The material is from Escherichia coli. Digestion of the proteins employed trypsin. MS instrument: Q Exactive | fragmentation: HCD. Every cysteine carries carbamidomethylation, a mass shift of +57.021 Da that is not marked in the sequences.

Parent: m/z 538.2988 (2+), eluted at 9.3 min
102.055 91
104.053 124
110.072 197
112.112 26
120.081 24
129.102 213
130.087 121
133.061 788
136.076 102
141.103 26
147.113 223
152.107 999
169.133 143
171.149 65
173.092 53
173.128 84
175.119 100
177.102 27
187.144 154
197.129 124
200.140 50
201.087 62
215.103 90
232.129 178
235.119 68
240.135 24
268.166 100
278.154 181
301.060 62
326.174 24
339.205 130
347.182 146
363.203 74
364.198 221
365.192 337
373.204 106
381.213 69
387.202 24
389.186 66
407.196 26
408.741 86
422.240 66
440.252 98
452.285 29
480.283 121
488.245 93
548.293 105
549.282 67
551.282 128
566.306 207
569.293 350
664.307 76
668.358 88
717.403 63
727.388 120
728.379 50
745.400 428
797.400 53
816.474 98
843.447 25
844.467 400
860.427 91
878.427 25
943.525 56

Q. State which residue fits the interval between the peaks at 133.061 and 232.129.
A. A difference of 99.068 is observed; it matches valine (V), residue mass 99.068.

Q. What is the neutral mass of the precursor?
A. 1074.583 Da, calculated as (m/z − 1.00728) × 2.

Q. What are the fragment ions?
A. y1 (133.061) | y2 (232.129) | b3 (365.192) | b5 (549.282) | b6 (745.400) | b6 2+ (373.204) | b7 (844.467) | b8 (943.525) | y2-NH3 (215.103) | b3-H2O (347.182) | b6-H2O (727.388) | b6-NH3 (728.379) | b6-H2O 2+ (364.198) | a2 (200.140) | a6 (717.403) | a7 (816.474) | PSK(cr)-H2O internal (363.203) | PSK(cr) internal (381.213) | PSK(cr)V internal (480.283) | immonium H (110.072)

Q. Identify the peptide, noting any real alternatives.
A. NIHPSK(cr)VVN
Certainty: probable, 90%
Could also be: none close

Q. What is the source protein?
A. Small ribosomal subunit protein bS1 (rpsA, P0AG69), residues 315 to 323.